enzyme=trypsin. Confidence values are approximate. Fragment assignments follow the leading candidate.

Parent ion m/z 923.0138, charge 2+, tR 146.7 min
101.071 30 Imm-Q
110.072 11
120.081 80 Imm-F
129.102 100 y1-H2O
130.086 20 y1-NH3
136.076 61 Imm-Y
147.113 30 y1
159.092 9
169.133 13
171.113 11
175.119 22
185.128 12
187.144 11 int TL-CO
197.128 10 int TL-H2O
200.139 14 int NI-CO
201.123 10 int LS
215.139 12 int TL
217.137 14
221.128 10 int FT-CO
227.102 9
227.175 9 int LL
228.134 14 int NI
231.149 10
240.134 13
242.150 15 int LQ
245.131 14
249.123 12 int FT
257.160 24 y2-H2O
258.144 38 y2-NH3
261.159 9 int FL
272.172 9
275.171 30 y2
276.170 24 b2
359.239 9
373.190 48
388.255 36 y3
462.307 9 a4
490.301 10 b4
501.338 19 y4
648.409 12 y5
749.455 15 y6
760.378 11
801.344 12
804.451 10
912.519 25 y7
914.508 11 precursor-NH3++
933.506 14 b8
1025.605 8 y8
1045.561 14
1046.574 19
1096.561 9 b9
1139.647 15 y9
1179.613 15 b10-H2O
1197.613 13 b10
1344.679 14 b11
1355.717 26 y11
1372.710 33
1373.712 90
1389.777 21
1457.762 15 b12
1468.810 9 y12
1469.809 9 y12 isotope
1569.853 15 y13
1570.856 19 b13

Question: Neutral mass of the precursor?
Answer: Neutral mass = 2 × (m/z − 1.00728) = 1844.013 Da.

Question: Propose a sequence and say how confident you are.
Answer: KFTLSENIYTFLLQK - 0.99

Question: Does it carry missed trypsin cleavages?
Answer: 1 (after K1).